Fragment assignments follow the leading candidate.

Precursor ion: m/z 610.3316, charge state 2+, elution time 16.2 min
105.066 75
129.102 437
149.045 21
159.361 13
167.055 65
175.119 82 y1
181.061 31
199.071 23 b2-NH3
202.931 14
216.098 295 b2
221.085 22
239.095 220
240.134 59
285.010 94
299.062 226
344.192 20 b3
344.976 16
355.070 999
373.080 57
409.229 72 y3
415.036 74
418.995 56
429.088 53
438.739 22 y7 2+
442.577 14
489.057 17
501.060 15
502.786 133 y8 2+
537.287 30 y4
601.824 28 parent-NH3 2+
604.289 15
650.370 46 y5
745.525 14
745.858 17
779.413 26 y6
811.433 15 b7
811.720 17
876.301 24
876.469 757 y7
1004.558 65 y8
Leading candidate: SQKPELQPHR - very high
Modifications: none; Molecular formula: C52H86N18O16; Theoretical neutral mass: 1218.6469 Da; Share of listed intensity explained: 38%; Measured neutral mass: 1218.649 Da; Stretches of unproven order: S1-Q2, P8-H9

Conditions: Taxon: Homo sapiens. Sample conditions: strain: HEK293T; medium: DMEM with 10% fetal calf serum and 2 mM glutamine; method: Q Exactive, HCD, label-free. Digestion was done with trypsin. Acquired with HCD fragmentation.